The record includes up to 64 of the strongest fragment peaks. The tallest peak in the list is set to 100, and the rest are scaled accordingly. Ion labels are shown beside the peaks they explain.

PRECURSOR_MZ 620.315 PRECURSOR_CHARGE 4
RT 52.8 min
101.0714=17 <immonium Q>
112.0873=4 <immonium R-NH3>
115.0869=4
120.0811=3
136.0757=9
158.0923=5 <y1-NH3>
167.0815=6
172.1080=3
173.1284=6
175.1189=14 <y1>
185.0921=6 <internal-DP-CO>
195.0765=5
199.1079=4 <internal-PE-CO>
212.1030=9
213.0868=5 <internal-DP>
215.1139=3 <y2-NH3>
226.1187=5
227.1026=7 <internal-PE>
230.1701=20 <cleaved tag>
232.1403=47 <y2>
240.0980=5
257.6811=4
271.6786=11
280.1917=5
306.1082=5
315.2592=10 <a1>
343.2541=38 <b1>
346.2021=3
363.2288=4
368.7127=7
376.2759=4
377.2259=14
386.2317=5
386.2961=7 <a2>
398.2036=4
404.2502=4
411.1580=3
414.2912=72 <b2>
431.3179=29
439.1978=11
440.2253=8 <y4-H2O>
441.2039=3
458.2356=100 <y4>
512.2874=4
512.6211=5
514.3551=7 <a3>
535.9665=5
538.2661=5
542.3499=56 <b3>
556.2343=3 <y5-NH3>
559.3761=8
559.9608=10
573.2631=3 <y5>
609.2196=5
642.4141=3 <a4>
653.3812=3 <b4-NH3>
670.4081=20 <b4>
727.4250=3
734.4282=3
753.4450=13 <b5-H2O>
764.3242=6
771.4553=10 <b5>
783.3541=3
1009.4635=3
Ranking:
- [TMT6plex]-LAQQTVATGVVNIDEVDPEGR with a calcium ion in place of two protons (+37.947 Da) (unlocalised): 40%

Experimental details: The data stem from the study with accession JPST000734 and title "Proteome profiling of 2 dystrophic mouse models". The analysed material came from Mus musculus. Muscle cryosections lysed in SDS, filter-aided digestion with trypsin, TMT10plex labelling, IPG-IEF pH 3.7-4.9 peptide fractionation; nanoLC C18 with DMSO/formic acid gradient, Q Exactive data-dependent top-5 HCD. Enzyme used for proteolysis: trypsin. The measurements used Q Exactive as the mass spectrometer and HCD for fragmentation.